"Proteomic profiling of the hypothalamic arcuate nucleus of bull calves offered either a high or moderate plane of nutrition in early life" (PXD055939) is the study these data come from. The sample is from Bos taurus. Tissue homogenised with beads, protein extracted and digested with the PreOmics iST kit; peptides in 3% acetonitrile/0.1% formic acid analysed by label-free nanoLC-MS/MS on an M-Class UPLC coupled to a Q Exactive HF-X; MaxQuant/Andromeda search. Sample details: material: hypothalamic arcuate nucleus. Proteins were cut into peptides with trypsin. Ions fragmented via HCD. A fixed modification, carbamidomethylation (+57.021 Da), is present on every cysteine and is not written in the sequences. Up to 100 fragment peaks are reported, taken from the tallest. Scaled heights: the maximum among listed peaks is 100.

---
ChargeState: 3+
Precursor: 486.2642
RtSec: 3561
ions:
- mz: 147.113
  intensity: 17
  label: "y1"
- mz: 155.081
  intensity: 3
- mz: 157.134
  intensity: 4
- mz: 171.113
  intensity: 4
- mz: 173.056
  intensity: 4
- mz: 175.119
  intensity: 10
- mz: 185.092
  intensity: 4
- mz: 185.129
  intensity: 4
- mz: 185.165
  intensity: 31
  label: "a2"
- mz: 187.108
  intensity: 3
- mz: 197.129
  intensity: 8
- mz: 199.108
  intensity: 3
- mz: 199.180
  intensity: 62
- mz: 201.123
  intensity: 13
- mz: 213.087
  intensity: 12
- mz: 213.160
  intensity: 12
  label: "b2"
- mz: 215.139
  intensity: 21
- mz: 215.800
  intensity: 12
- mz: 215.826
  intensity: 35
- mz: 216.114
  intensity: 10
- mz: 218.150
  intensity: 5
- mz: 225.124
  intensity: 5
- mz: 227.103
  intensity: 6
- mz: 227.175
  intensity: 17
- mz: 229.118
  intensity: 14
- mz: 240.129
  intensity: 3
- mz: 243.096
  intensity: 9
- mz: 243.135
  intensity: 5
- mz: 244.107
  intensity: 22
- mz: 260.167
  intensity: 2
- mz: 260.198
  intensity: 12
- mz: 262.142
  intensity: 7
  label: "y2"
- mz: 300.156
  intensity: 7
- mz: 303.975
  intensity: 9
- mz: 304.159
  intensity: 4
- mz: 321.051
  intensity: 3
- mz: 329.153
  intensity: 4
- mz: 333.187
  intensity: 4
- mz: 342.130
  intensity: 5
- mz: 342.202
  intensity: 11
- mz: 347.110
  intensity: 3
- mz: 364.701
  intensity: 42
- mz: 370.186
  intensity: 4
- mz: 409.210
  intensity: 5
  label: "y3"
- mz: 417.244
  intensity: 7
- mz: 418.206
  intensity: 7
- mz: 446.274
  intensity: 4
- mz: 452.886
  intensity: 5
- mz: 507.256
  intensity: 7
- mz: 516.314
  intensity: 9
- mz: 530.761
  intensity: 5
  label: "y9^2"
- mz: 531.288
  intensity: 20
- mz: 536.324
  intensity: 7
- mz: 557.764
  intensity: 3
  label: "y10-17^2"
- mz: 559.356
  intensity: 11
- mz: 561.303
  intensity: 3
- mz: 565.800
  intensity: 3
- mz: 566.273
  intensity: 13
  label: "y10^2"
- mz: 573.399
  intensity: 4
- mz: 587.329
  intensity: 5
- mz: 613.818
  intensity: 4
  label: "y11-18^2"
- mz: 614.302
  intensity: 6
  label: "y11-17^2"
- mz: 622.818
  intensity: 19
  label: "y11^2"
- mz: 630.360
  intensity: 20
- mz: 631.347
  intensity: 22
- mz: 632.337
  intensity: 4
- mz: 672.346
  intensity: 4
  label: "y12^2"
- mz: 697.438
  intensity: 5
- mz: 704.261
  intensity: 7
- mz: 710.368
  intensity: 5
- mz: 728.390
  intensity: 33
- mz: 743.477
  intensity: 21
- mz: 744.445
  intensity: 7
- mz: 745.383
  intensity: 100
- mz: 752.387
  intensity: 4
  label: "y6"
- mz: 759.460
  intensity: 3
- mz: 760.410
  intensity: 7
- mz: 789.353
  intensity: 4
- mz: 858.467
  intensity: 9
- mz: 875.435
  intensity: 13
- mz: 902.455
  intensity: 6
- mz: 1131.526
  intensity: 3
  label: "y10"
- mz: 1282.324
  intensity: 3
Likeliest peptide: IVIAGNHELTFDK
Confidence: 90%
Mods: none; Chemical formula: C66H105N17O20; Monoisotopic mass: 1455.7722 Da; Precursor mass error: -1.0 ppm; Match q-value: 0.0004; Species: Bos taurus; Precursor neutral mass: 1455.771 Da; Residues the ladder does not order: G5-H7, E8-T10
Probably co-isolated: LIDVLENR (2+, m/z 486.28): y1 175.119, b2 227.175, b3 342.202, y3 418.206, y4 531.288, y5 630.360, y6 745.383, y7 858.467